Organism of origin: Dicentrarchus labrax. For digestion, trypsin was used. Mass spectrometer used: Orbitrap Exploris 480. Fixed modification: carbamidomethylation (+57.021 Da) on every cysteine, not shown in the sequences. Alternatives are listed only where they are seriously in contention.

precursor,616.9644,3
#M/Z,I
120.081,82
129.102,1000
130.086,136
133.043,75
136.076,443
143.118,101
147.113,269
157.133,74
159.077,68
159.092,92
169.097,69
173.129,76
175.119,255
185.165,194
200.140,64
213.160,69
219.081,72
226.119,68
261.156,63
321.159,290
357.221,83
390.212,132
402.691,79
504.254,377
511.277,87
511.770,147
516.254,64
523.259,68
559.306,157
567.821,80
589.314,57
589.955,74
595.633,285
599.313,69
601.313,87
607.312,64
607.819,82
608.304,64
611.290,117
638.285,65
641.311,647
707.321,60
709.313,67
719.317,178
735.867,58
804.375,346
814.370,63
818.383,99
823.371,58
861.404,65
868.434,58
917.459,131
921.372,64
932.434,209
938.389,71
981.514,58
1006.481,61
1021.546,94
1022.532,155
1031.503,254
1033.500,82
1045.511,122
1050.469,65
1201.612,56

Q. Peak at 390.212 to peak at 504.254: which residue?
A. The spacing comes out at 114.042. That corresponds to asparagine (N), residue mass 114.043.

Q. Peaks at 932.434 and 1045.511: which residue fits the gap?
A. The spacing comes out at 113.077. That corresponds to leucine or isoleucine (L/I), residue mass 113.084.

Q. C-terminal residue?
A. Arginine, symbol R.

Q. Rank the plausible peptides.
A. KGEWM[+15.9949]AVNLYHNSQR, 99%

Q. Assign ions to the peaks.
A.
641.311,y5
136.076,immonium Y
504.254,y4
804.375,y6
321.159,y5(2+)
595.633,p-CH4SO(3+)
175.119,y1
1031.503,y8
932.434,b8
719.317,b6
390.212,y3
917.459,y7
1045.511,b9
611.290,p-NH3(3+)
818.383,b7
159.092,immonium W
601.313,y10(2+)
402.691,y6(2+)
219.081,int M[+15.9949]A
169.097,b2-NH3
523.259,b9(2+)
516.254,y8(2+)
823.371,y13-H2O(2+)
868.434,b8-CH4SO
981.514,b9-CH4SO
1201.612,y10